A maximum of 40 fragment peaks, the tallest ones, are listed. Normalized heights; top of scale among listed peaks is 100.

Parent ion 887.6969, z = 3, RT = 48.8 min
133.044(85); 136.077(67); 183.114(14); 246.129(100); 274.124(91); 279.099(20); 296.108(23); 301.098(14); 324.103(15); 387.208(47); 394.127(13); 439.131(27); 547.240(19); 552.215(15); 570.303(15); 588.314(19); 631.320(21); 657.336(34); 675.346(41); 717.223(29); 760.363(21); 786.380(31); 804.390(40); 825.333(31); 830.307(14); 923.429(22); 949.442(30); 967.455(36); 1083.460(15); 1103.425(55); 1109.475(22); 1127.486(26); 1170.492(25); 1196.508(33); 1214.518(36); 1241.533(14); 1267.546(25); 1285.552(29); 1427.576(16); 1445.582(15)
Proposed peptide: C(+57.02)LIC(+57.02)YDYDLC(+57.02)ASC(+57.02)YESGAT(-18.01)TTR
Probability: 0.30
Alternative assignments: C(+57.02)LIC(+57.02)YDYDLC(+57.02)ASC(+57.02)YESGATT(-18.01)TR (confidence 0.30); C(+57.02)LIC(+57.02)YDYDLC(+57.02)ASC(+57.02)YESGATTT(-18.01)R (confidence 0.30)
Peak labels (top candidate):
  133.044 a1+
  136.077 imm Y
  246.129 a2+
  274.124 b2+
  279.099 internal YD
  296.108 internal C(+57.02)Y-CO
  324.103 internal C(+57.02)Y
  387.208 b3+
  394.127 internal DYD
  439.131 internal C(+57.02)YD
  547.240 b4+
  552.215 internal IC(+57.02)YD
  570.303 y6-H2O+
  588.314 y6+
  657.336 y7-H2O+
  675.346 y7+
  786.380 y8-H2O+
  804.390 y8+
  825.333 b6+
  949.442 y9-H2O+
  967.455 y9+
  1103.425 b8+
  1109.475 y10-H2O+
  1127.486 y10+
  1196.508 y11-H2O+
  1214.518 y11+
  1267.546 y12-H2O+
  1285.552 y12+
  1427.576 y13-H2O+
  1445.582 y13+

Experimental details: Proteolysis was carried out with trypsin. Note that the data were acquired on Orbitrap Exploris 480 with HCD fragmentation.